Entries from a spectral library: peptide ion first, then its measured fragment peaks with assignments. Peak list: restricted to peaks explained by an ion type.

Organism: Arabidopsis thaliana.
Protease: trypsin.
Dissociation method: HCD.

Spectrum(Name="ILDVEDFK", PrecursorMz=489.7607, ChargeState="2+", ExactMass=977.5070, moz=np.array([101.107, 120.080, 129.102, 130.086, 147.112, 187.107, 199.180, 201.123, 215.102, 227.175, 229.118, 245.076, 263.103, 276.170, 294.181, 342.203, 344.145, 409.209, 459.172, 520.237, 538.248, 637.318, 752.345, 865.429]), int=np.array([32, 256, 337, 129, 379, 325, 824, 64, 424, 150, 189, 136, 63, 97, 1000, 86, 242, 388, 354, 93, 267, 319, 714, 403]), label=["immonium K", "immonium F", "y1-H2O", "y1-NH3", "y1", "int. DV-CO", "a2", "int. LD-CO", "int. DV", "b2", "int. LD", "int. ED", "int. DF", "y2-H2O", "y2", "b3", "int. DVE", "y3", "int. DVED", "y4-H2O", "y4", "y5", "y6", "y7"])
How sure: 99%

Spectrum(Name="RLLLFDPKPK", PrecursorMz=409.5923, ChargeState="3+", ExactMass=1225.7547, moz=np.array([120.080, 129.102, 130.086, 147.112, 226.155, 235.160, 242.197, 244.165, 270.193, 354.251, 355.282, 366.250, 372.260, 383.277, 468.366, 469.310, 496.360, 615.432, 643.434, 758.455]), int=np.array([1000, 662, 256, 416, 577, 110, 111, 793, 138, 62, 279, 98, 125, 536, 485, 164, 417, 119, 89, 199]), label=["immonium F", "y1-H2O", "y1-NH3", "y1", "y2-H2O", "y4++", "a2", "y2", "b2", "y3-H2O", "a3", "b3-NH3", "y3", "b3", "a4", "y4", "b4", "a5", "b5", "b6"])
How sure: 99%

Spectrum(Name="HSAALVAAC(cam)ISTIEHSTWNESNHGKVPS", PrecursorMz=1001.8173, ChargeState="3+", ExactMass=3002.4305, moz=np.array([197.103, 203.102, 225.098, 296.135, 367.172, 416.194, 480.257, 487.286, 561.311, 579.325, 650.358, 721.400, 881.428, 1053.486, 1164.563, 1278.589, 1355.628, 1424.724, 1442.650, 1579.727, 1580.724, 1708.763]), int=np.array([157, 460, 1000, 284, 461, 119, 451, 129, 153, 404, 276, 175, 242, 139, 132, 153, 144, 236, 145, 122, 193, 216]), label=["a2", "y2", "b2", "b3", "b4", "int. AAC(cam)I", "b5", "y5", "b6-H2O", "b6", "b7", "b8", "b9", "y19-NH3++", "b12-H2O", "b24-H2O++", "y12", "b14", "y13", "y14", "y14 13C", "y15"])
How sure: 99%

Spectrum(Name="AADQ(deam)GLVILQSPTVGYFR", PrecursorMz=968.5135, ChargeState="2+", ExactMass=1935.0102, moz=np.array([175.120, 258.110, 300.157, 302.097, 542.265, 557.258, 656.330, 769.412, 839.441, 926.475, 1036.518, 1054.533, 1167.613, 1280.695, 1379.763]), int=np.array([90, 93, 111, 97, 121, 181, 90, 81, 347, 571, 116, 518, 909, 1000, 478]), label=["y1", "b3", "int. Q(deam)GL", "int. DQ(deam)G", "y4", "b6", "b7", "b8", "y7", "y8", "y9-H2O", "y9", "y10", "y11", "y12"])
How sure: 95%